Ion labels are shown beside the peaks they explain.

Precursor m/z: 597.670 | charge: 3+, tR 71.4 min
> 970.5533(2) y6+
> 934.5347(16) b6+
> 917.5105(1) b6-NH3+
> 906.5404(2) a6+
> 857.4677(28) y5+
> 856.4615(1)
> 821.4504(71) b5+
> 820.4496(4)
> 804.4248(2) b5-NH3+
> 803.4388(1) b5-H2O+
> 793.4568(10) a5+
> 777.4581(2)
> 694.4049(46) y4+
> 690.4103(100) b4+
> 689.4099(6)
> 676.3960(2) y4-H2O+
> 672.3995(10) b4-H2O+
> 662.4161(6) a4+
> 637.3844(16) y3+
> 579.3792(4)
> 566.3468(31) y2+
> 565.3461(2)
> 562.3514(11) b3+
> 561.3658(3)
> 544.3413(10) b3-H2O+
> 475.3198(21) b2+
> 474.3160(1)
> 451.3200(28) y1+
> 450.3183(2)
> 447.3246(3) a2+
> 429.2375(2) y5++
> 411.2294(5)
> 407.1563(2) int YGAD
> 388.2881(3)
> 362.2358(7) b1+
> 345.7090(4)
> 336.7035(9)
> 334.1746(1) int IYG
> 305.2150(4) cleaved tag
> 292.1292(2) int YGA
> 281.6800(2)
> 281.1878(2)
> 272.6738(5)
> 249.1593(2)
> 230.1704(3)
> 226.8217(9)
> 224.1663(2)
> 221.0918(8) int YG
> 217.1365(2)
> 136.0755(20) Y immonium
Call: (+304.21)-GISQMIYGADK(+304.21) (confidence 99%)
PTMs: a TMTpro tag on the N-terminus and a TMTpro tag on K11 | Matched intensity: 86% | Bonds covered: 10 of 10 | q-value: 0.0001 | Protein match: LysM domain-containing protein (Bd0063, Q6MRL4)

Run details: The biological source of the sample is Bdellovibrio bacteriovorus HD100. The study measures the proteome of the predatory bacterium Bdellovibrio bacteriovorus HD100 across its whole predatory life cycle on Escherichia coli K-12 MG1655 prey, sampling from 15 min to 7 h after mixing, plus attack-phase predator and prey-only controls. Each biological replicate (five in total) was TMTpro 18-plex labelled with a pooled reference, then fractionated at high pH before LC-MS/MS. Conditions of this sample: strain: HD100 and K-12 MG1655; material: cell pellet; genotype: wild type; medium: Ca/HEPES buffer. Protein digestion was performed with trypsin. The experiment used Orbitrap Fusion Lumos as its mass spectrometer.